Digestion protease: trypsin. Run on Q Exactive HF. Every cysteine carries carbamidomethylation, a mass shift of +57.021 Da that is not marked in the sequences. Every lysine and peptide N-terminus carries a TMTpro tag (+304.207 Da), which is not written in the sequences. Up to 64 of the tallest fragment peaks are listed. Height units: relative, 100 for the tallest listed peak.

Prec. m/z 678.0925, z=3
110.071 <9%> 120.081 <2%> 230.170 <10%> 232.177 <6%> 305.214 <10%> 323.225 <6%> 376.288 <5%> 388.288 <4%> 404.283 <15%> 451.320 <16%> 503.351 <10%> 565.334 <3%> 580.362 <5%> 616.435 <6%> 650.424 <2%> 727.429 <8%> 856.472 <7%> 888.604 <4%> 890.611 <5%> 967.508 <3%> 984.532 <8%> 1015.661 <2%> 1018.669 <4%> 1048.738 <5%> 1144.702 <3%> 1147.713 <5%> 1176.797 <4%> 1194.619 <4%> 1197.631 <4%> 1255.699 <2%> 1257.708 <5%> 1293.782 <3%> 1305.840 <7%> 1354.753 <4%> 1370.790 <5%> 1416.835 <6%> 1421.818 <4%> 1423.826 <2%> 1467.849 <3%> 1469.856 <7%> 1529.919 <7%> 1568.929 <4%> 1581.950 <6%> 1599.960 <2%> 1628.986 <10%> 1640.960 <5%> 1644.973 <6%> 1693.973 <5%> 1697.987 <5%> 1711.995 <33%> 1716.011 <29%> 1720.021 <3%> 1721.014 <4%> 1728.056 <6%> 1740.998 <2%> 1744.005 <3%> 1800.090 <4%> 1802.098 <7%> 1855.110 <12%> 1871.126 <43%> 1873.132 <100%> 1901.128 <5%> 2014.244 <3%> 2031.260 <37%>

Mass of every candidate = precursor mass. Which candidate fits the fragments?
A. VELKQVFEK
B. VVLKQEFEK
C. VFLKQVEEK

Candidate B: VVLKQEFEK. Matched b and y ion counts: 7 for A, 15 for B and 5 for C.

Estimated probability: 99%
Ions assigned: 120.081 immonium F; 305.214 tag ion; 376.288 a1; 404.283 b1; 451.320 y1; 503.351 b2; 580.362 y2; 616.435 b3; 727.429 y3; 856.472 y4; 967.508 y5-NH3; 984.532 y5; 1048.738 b4; 1176.797 b5; 1305.840 b6; 1416.835 y6; 1529.919 y7; 1581.950 b8; 1628.986 y8